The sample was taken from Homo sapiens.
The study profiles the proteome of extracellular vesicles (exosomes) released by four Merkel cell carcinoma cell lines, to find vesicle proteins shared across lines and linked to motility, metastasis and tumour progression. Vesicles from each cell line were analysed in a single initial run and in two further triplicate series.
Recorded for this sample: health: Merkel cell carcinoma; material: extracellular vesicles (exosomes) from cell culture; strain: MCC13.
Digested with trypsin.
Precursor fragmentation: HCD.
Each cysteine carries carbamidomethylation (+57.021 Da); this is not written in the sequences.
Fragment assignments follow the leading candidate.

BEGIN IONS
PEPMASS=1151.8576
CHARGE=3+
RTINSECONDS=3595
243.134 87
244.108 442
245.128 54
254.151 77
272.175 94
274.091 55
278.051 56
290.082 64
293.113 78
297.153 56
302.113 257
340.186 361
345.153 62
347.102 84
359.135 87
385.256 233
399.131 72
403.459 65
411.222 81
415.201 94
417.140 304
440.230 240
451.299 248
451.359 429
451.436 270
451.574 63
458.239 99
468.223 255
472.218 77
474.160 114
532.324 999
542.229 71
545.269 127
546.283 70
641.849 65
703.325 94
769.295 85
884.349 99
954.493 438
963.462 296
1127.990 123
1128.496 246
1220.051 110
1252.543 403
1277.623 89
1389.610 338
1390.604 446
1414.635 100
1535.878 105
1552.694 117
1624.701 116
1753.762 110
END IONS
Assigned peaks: 385.256: y3; 532.324: y4; 963.462: y8; 1252.543: y10; 1389.610: y11; 1552.694: y12; 1127.990: y18 2+; 1220.051: y20 2+; 243.134: b2; 468.223: b4-H2O; 884.349: b7-H2O; 340.186: int(PLE); 347.102: int(CEG); 359.135: int(GWD); 411.222: int(APLE); 415.201: int(DWI); 417.140: int(WDD); 472.218: int(LGWD); 474.160: int(GWDD); 703.325: int(PLEYEA); 1128.496: y18 2+ 13C; 1390.604: y11 13C
Likeliest peptide: ELGWDDWIIAPLEYEAYHCEGVCDFPLR
How sure: very likely
Modified residues: only the fixed ones
Molecular formula: C158H221N37O47S2
Theoretical neutral mass: 3452.5482 Da
Intensity explained: 55%
Source protein: Growth/differentiation factor 6 (GDF6, Q6KF10)
Protein positions: 365-392